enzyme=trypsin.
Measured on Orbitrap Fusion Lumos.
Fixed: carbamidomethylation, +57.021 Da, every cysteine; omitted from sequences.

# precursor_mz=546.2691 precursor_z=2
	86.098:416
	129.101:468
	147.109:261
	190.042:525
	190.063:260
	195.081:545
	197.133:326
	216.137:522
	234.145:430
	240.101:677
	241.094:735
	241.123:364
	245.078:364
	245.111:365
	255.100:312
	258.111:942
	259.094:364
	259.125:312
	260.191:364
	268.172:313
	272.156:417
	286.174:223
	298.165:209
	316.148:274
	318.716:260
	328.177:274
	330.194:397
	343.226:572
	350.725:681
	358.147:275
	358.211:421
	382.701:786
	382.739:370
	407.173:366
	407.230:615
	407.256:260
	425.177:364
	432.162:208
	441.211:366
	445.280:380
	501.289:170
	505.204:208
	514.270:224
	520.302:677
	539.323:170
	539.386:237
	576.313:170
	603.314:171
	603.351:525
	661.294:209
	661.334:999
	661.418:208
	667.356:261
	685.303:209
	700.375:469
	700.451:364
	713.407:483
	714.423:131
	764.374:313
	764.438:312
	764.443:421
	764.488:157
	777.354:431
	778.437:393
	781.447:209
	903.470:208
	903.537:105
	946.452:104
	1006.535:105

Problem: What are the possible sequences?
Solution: (pyro)-QTDPM(ox)IM(ox)LK
Certainty: confident, 99%

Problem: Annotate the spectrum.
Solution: y6 2+ 382.701, y4 520.302, y3 407.230, y3-CH4SO 343.226, b2-H2O 195.081, y5-CH4SO 603.351, y1-H2O 129.101, immonium L/I 86.098, y2 260.191, b4 425.177, y6 764.374, y1 147.109, y5 667.356, b6 685.303

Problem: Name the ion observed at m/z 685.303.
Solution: m/z 685.303 is identified as b6, representing the first 6 residues (QTDPMI), charge 1+.

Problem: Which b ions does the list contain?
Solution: b4 and b6.

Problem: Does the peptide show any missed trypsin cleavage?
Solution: No missed cleavages.